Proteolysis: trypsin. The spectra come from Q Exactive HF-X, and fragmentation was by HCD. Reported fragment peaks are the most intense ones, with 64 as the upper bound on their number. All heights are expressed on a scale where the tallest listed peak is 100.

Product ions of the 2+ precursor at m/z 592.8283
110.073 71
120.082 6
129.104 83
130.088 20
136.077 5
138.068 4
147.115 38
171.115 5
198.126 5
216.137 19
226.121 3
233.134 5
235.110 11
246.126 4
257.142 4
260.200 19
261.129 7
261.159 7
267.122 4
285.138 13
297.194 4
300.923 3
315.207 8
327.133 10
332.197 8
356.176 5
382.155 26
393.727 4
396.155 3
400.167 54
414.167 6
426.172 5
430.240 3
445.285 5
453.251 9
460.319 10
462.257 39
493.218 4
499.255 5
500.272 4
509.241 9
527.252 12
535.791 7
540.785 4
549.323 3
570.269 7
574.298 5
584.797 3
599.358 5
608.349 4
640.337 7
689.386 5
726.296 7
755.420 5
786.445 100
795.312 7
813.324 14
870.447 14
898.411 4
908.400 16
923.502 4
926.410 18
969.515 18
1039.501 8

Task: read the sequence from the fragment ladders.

The precursor sits at m/z 592.8283 with charge 2+, so the neutral mass is 1183.642 Da.

For the y series, read from the C-terminus and start from water plus a proton (19.018):
y1 147.115: +128.097 = K
y2 261.159: +114.044 = N
y3 332.197: +71.038 = A
y4 445.285: +113.088 = L/I
y5 608.349: +163.064 = Y
y6 755.420: +147.071 = F
y7 870.447: +115.027 = D
y8 969.515: +99.068 = V
MH+ exceeds the last y ion by 215.13, corresponding to tentatively K + S, order unknown

b ions: N-terminus first, starting mass one proton (1.007):
b2 216.137: +215.130 = tentatively K + S, order unknown
b3 315.207: +99.070 = V

Partial sequence: (215.130 Da)VDFYLANK. L = Leu or Ile.

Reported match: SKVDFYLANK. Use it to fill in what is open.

SK weighs 215.127, for the gap of 215.130.
Its calculated mass is 1183.624 Da, and the precursor gives 1183.642.

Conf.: 99%
Peak annotations:
120.08  immonium F
129.10  y1-H2O
130.09  y1-NH3
136.08  immonium Y
147.12  y1
198.13  b2-H2O
216.14  b2
261.16  y2
297.19  b3-H2O
315.21  b3
332.20  y3
426.17  internal-DFY
445.29  y4
608.35  y5
755.42  y6
870.45  y7
969.52  y8
Probably mixed in: DFHPNDSIIK, 2+, precursor 593.31. Ions: y2 260.20, b3 400.17, y4 460.32, b6 726.30, y7 786.45, b7 813.32, y8 923.50, b8 926.41, b9 1039.50